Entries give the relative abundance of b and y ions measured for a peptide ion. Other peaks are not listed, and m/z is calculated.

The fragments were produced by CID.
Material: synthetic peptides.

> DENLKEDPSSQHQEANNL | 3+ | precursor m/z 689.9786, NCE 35
245.077 2 b2
246.145 7 y2
359.120 2 b3
360.188 5 y3
365.174 1 b6++
413.196 1 y7++
422.688 1 b7++
431.225 4 y4
471.214 2 b8++
472.204 4 b4
477.225 1 y8++
514.730 5 b9++
520.741 3 y9++
558.246 3 b10++
560.267 2 y5
564.257 3 y10++
600.299 3 b5
612.784 10 y11++
622.276 4 b11++
729.341 2 b6
734.819 2 y13++
754.834 11 b13++
798.866 3 y14++
819.356 51 b14++
825.385 1 y7
844.368 26 b7
854.874 58 b15++
855.408 58 y15++
911.896 100 b16++
912.430 100 y16++
941.421 1 b8
953.444 2 y8
1028.453 3 b9
1040.476 1 y9
1115.485 1 b10
1243.544 1 b11

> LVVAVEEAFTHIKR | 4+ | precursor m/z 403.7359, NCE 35
152.111 1 y2++
175.119 4 y1
185.124 14 y4+++
213.160 14 b2
267.829 1 y6+++
277.182 9 y4++
291.508 4 y7+++
303.214 1 y2
312.228 5 b3
327.706 6 y5++
334.522 4 y8+++
377.537 7 y9+++
383.265 33 b4
410.559 3 y10+++
416.298 2 y3
434.238 3 y11+++
436.759 34 y7++
467.261 100 y12+++
482.334 28 b5
500.284 7 y13+++
501.280 78 y8++
553.357 3 y4
565.801 23 y9++
611.376 9 b6
615.336 11 y10++
650.854 5 y11++
654.405 1 y5
655.361 1 b12++
700.388 1 y12++
740.419 7 b7
801.473 1 y6
811.456 1 b8

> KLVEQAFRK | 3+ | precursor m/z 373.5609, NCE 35
147.113 1 y1
152.111 1 y2++
225.645 2 y3++
235.652 1 b4++
242.186 1 b2
261.163 3 y4++
299.682 3 b5++
303.214 2 y2
325.193 10 y5++
335.200 1 b6++
341.255 2 b3
389.714 3 y6++
408.734 1 b7++
439.248 34 y7++
450.282 11 y3
470.297 7 b4
495.790 100 y8++
521.319 8 y4
598.356 2 b5
649.378 2 y5
669.393 1 b6
778.421 1 y6
877.489 1 y7

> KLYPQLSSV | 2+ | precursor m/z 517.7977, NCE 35
205.118 9 y2
242.186 8 b2
292.150 10 y3
315.684 1 b5++
372.226 2 b6++
405.234 86 y4
405.250 86 b3
415.742 3 b7++
459.258 9 b8++
502.302 2 b4
533.293 1 y5
630.346 100 y6
630.361 100 b5
743.445 26 b6
793.409 14 y7
830.477 19 b7
906.493 1 y8
917.509 14 b8

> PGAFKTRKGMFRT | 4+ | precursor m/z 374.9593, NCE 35
120.066 2 y1
155.081 1 b2
212.121 1 y3++
226.119 4 b3
247.135 1 y6+++
251.145 1 b5++
253.482 1 b7+++
276.167 2 y2
277.641 1 y4++
296.180 2 b8+++
299.169 2 y7+++
301.668 1 b6++
306.152 1 y5++
315.187 1 b9+++
332.852 4 y8+++
373.187 1 b4
375.550 1 y9+++
379.719 1 b7++
407.890 1 b11+++
423.235 5 y3
424.573 9 y10+++
443.767 2 b8++
448.250 16 y7++
448.252 16 y11+++
467.259 100 y12+++
472.277 1 b9++
498.774 14 y8++
501.282 3 b5
537.797 1 b10++
554.276 2 y4
562.821 4 y9++
602.330 1 b6
611.297 2 y5
611.332 2 b11++
636.356 4 y10++
671.874 1 y11++
739.392 1 y6
758.431 1 b7
996.541 1 y8